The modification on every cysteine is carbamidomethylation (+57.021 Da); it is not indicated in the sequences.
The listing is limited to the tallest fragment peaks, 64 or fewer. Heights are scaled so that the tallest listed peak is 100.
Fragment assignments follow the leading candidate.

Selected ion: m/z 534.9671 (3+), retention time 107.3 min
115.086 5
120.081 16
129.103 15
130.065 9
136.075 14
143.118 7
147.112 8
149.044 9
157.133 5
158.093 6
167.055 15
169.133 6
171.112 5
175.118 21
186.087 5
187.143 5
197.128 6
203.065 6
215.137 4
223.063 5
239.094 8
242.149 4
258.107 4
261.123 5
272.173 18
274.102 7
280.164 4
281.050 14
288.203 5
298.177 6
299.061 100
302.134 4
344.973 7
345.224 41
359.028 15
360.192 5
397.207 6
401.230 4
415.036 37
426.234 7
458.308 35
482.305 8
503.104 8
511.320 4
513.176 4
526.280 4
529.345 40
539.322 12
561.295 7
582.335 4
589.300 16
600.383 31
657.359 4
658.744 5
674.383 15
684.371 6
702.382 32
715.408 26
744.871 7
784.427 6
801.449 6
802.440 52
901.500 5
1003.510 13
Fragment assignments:
- 175.12: y1+
- 288.20: y2+
- 345.22: y3+
- 458.31: y4+
- 529.35: y5+
- 600.38: y6+
- 715.41: y7+
- 802.44: y8+
- 901.50: y9+
- 261.12: b2+
- 360.19: b3+
- 589.30: b6+
- 702.38: b7+
- 801.45: b8+
- 1003.51: b10+
- 158.09: y1-NH3+
- 784.43: y8-H2O+
- 684.37: b7-H2O+
- 674.38: a7+
- 143.12: internal GI-CO
- 169.13: internal PV-CO
- 171.11: internal GI
- 197.13: internal PV
- 203.07: internal SD
- 242.15: internal AGI
- 258.11: internal DAA
- 274.10: internal SDA
- 280.16: internal PVT-H2O
- 298.18: internal PVT
- 302.13: internal VSD
- 426.23: internal PVTAG
- 136.08: Y immonium
Peptide candidates:
  YPVTAGIVSDAALGLR, near certain, 99%
Mods: none
Elemental formula: C72H119N19O22
Mass error: +1.1 ppm
Protein: Pyruvate oxidase (BATR1942_20900, A0ABN3ZHM6)
Neutral mass: 1601.879 Da

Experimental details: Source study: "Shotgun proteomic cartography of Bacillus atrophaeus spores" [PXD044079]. The sample material stems from Bacillus atrophaeus ATCC 9372. Sample conditions: strain: ATCC 9372; material: spores; extract: SDS-PAGE single band, trypsin digest. Protease: trypsin. Run on Q Exactive HF.